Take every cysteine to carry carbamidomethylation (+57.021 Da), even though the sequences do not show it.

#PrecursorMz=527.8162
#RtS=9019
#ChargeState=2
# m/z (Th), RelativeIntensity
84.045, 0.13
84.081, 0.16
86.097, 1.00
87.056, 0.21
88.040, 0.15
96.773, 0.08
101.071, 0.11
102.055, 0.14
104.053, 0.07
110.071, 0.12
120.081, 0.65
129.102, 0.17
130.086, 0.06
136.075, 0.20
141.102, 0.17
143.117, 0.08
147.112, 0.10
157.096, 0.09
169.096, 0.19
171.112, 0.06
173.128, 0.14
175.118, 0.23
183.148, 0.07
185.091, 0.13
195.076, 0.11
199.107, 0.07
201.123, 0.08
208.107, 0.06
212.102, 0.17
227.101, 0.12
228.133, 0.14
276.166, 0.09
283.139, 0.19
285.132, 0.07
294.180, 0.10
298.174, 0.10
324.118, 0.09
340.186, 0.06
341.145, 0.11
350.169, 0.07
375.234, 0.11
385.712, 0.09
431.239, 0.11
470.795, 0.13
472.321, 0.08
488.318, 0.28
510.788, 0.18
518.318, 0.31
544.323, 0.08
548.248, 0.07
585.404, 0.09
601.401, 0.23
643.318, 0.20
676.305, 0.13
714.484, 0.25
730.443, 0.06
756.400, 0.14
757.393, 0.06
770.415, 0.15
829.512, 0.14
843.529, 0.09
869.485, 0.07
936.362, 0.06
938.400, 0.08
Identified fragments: {"86.097": "imm(L/I)", "488.318": "y4", "714.484": "y6", "601.401": "y5", "175.118": "y1", "87.056": "a1", "212.102": "b2", "102.055": "imm(E)", "84.045": "imm(E-H2O)", "470.795": "y8^2", "375.234": "y3", "195.076": "b2-NH3", "341.145": "b3", "843.529": "y7", "324.118": "b3-NH3", "340.186": "internal PEL"}
Likeliest peptide: NPELILTVR (99%)
Modified residues: none; Elemental formula: C47H83N13O14; Calculated mass: 1053.6182 Da; Precursor error: -0.4 ppm; Intensity explained: 36%; Bonds covered: 7 of 8; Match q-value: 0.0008; Stretches of unproven order: T7-V8

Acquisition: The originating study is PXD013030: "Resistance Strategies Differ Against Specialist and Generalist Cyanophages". Conditions of this sample: organism: Synechococcus; treatment: cyanophage infection. Digestion of the proteins employed trypsin. Note that the data were acquired on Q Exactive with HCD fragmentation.